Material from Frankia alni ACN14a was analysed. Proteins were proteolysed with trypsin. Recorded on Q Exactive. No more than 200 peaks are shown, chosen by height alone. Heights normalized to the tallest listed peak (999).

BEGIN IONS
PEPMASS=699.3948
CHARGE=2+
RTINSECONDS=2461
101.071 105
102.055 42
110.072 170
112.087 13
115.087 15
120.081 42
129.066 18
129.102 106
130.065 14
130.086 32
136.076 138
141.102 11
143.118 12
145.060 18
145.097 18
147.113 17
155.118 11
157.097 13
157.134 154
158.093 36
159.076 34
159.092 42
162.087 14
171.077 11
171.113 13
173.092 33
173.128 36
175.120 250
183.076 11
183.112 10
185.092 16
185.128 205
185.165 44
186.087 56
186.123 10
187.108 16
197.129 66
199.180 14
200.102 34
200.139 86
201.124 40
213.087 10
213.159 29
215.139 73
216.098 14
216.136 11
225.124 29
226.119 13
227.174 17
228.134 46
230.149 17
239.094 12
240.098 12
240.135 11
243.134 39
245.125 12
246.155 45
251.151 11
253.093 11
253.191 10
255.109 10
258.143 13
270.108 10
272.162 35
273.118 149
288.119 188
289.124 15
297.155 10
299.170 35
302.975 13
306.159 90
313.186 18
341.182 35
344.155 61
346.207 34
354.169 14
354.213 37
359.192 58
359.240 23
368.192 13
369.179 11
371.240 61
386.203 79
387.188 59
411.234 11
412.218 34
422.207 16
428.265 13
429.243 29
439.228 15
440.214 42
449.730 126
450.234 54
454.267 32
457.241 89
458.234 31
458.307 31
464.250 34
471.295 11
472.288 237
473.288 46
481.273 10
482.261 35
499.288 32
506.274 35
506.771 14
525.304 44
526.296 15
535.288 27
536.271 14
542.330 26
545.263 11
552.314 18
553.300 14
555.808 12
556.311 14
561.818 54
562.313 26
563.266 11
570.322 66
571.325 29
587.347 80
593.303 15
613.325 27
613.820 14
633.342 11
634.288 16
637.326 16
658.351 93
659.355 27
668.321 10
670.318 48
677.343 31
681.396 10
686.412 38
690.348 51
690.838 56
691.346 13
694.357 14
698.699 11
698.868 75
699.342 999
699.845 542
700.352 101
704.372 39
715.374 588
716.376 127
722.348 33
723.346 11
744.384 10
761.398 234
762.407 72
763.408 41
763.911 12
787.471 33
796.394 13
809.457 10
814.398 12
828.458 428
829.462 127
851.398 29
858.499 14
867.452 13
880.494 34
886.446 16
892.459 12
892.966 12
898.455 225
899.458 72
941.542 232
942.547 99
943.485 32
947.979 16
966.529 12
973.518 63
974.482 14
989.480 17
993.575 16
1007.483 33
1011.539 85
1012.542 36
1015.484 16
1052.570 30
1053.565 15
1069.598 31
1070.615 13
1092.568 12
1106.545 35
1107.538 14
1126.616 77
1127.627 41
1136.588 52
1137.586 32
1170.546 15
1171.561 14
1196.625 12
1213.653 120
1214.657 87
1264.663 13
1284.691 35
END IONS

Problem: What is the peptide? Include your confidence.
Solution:
  IASGQLLGADTPVR (fairly confident, 90%)

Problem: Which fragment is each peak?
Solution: Q immonium (101.071), R-NH3 immonium (112.087), int GA (129.066), int LG-CO (143.118), int SG (145.060), a2 (157.134), y1-NH3 (158.093), int AS (159.076), int LG (171.113), y1 (175.120), b2 (185.128), int GQ (186.087), int PV (197.129), int LL-CO (199.180), int ASG (216.098), int LL (227.174), int SGQ-H2O (255.109), int ADT-H2O (270.108), b3 (272.162), int SGQ (273.118), int ADT (288.119), int ADT isotope (289.124), int GQL (299.170), int ASGQ (344.155), y3-NH3 (354.213), y3 (371.240), int SGQL (386.203), a5 (429.243), b5-H2O (439.228), b5-NH3 (440.214), b5 (457.241), y4 (472.288), y4 isotope (473.288), y10-H2O++ (526.296), a6 (542.330), b6-H2O (552.314), b6-NH3 (553.300), b6 (570.322), b6 isotope (571.325), y6 (658.351), y6 isotope (659.355), y7 (715.374), y7 isotope (716.376), y8 (828.458), y8 isotope (829.462), y9 (941.542), y9 isotope (942.547), y10-NH3 (1052.570), y10-NH3 isotope (1053.565), y10 (1069.598), y11 (1126.616), y11 isotope (1127.627), y12-NH3 (1196.625), y12 (1213.653), y12 isotope (1214.657), y13 (1284.691)
Apparently also in the isolation window: NLYGVELSEM(ox)AR (2+), giving b2 (228.134), y2 (246.155), y6 (722.348), y7 (851.398), y9 (1007.483), y10 (1170.546)